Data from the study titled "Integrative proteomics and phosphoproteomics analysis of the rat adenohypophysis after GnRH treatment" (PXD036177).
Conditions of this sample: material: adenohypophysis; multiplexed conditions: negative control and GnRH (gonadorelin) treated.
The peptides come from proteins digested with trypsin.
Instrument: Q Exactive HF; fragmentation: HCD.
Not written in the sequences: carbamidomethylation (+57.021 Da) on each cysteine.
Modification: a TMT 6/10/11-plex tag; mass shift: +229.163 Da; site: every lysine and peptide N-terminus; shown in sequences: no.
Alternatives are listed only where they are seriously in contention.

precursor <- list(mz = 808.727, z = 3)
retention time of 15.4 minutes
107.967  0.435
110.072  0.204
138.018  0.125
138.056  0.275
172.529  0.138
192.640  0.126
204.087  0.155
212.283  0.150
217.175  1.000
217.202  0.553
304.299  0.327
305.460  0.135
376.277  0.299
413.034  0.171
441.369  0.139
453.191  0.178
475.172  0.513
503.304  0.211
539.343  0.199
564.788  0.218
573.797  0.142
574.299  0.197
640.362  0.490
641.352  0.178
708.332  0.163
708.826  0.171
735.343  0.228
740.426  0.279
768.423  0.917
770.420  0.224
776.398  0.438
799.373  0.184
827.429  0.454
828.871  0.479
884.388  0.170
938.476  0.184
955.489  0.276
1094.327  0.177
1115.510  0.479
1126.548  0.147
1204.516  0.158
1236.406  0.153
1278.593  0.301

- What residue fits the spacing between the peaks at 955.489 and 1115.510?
  gap=160.021; residue=cysteine (C) with carbamidomethylation; residue mass=160.031

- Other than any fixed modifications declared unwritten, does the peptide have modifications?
  The answer is no.

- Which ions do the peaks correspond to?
  376.28 [y1], 539.34 [y2], 827.43 [y5], 955.49 [y6], 1115.51 [y7], 1278.59 [y8], 708.33 [y9(2+)], 828.87 [y12(2+)], 503.30 [b3], 640.36 [b4], 768.42 [b5], 573.80 [b9(2+)], 735.34 [b11(2+)], 799.37 [b12(2+)], 884.39 [y13-NH3(2+)], 564.79 [b9-H2O(2+)], 740.43 [a5], 110.07 [Imm-H], 574.30 [b9(2+) 13C]

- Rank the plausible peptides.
  1) SSVHQPGSHYCQGCAYK	99%

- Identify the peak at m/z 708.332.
  What appears at m/z 708.332 is y9(2+), namely the last 9 residues (HYCQGCAYK), charge 2+.

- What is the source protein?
  Cysteine-rich PDZ-binding protein (Cript, Q792Q4), residues 63 to 79.